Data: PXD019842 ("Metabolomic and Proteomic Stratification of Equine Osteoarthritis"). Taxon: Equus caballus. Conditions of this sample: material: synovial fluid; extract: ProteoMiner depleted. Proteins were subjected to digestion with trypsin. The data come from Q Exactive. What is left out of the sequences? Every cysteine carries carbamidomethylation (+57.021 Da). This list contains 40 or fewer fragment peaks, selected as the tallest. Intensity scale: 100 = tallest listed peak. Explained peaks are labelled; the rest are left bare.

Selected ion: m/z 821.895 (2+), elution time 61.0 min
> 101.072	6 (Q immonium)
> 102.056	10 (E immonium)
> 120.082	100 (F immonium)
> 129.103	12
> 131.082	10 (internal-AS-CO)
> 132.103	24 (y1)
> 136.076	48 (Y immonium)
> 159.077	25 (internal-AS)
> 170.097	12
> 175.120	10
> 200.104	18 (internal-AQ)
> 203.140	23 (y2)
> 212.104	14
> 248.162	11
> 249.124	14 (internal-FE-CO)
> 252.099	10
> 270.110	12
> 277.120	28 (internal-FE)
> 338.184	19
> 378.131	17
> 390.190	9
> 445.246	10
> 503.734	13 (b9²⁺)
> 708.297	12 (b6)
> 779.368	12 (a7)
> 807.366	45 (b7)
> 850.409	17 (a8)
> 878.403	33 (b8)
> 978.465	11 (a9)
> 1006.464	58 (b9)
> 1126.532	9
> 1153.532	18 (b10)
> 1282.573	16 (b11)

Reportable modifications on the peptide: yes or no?
None.

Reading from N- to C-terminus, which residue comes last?
Leucine or isoleucine, symbol L/I.

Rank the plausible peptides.
DSGREYVAQFEASAL
How sure: 99%